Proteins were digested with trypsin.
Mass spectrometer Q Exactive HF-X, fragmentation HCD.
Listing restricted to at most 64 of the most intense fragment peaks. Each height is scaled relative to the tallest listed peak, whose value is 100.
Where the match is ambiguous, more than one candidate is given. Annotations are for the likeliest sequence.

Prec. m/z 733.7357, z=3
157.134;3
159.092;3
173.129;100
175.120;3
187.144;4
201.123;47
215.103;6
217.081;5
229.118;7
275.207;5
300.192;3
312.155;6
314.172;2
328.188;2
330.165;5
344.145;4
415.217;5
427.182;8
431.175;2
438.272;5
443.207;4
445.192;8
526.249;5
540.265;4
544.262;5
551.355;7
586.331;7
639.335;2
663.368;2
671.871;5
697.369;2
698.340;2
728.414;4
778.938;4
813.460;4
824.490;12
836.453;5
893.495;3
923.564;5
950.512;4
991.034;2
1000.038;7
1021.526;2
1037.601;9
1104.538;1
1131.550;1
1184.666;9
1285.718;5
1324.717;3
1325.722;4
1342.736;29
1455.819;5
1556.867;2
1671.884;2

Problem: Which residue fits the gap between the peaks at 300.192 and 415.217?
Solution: The residue mass of aspartate (D) is 115.027, which matches the gap of 115.025.

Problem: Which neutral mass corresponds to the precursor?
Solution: 2198.185 Da; that is (m/z − 1.00728) times 3.

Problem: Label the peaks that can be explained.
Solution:
173.129,a2
201.123,b2
215.103,int VD
217.081,int DT
229.118,int DI
275.207,y2
300.192,b3
312.155,int IDT-H2O
314.172,int VVD
328.188,int VDI
330.165,int IDT
344.145,int DID
415.217,b4
438.272,y3
445.192,int DIDT
551.355,y4
671.871,y12 2+
728.414,y13 2+
778.938,y14 2+
824.490,y7
836.453,y15 2+
923.564,y8
950.512,y17 2+
991.034,y18-H2O 2+
1000.038,y18 2+
1037.601,y9
1184.666,y10
1285.718,y11
1324.717,y12-H2O
1325.722,y12-NH3
1342.736,y12
1455.819,y13
1556.867,y14
1671.884,y15

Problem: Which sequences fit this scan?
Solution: TVVDIDTIGTFNVSSVLYKK
Reliability: 0.99
Competing matches: none close

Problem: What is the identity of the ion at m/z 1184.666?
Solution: m/z 1184.666 = y10; the last 10 residues (FNVSSVLYKK), charge 1+.

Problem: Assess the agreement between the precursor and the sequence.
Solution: The theoretical m/z is 733.7351, which gives an error of +0.8 ppm.

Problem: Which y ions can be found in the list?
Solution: y2, y3, y4, y7, y8, y9, y10, y11, y12, y13, y14, y15, y17 and y18.